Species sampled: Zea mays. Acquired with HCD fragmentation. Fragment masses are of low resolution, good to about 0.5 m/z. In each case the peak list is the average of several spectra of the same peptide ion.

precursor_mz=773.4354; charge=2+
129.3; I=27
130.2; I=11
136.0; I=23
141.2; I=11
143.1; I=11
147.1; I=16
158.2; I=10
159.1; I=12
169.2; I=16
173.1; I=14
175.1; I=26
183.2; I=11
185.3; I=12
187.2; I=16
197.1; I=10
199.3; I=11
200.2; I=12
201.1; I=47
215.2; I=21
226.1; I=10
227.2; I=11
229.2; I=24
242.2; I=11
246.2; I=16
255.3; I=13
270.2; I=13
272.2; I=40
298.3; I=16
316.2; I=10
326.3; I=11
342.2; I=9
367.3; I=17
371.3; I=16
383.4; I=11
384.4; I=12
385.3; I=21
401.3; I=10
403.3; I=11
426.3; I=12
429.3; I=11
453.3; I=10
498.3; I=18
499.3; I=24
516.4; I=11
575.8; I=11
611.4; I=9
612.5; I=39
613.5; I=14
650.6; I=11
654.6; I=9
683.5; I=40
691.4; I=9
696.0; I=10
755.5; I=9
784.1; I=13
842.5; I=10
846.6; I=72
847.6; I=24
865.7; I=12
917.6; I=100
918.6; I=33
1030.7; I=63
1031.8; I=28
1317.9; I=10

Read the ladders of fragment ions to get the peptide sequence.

For the precursor at m/z 773.4354 in charge state 2+, the neutral mass is 1544.856 Da.

y-ion series, C-terminus onward, starting at 19.018 (water plus a proton):
y1 175.1: +156.1 = R
y2 272.2: +97.1 = P
y3 371.3: +99.1 = V
y4 499.3: +128.0 = K/Q
y5 612.5: +113.2 = L/I
y6 683.5: +71.0 = A
y7 846.6: +163.1 = Y
y8 917.6: +71.0 = A
y9 1030.7: +113.1 = L/I
y ion 1317.9: +287.2 = possibly M + R, or T + W
The gap from the last y ion to the whole peptide (MH+) is 228.0, which corresponds to possibly D + L/I, or E + V, or M + P, or N + N

Here is the b series, read from the N-terminus and starting from a proton (1.007):
b2 229.2: +228.2 = possibly D + L/I, or E + V, or M + P, or N + N
b3 316.2: +87.0 = S
b4 403.3: +87.1 = S
b5 516.4: +113.1 = L/I

What the steps support is <gap 228.2>SSLLAYAL(K/Q)VPR; they leave the rest open. I and L are not distinguished.

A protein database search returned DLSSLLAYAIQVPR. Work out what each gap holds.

DL weighs 228.111, for the gap of 228.2.
Total: 1544.856 Da calculated, 1544.856 Da from the precursor.

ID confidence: 99%
Assignments: 158.2 [y1-17]; 175.1 [y1]; 201.1 [a2]; 229.2 [b2]; 272.2 [y2]; 298.3 [b3-18]; 316.2 [b3]; 371.3 [y3]; 385.3 [b4-18]; 403.3 [b4]; 498.3 [b5-18]; 499.3 [y4]; 516.4 [b5]; 611.4 [b6-18]; 612.5 [y5]; 613.5 [y5 iso1]; 683.5 [y6]; 846.6 [y7]; 847.6 [y7 iso1]; 917.6 [y8]; 918.6 [y8 iso1]; 1030.7 [y9]; 1031.8 [y9 iso1]; 1317.9 [y12]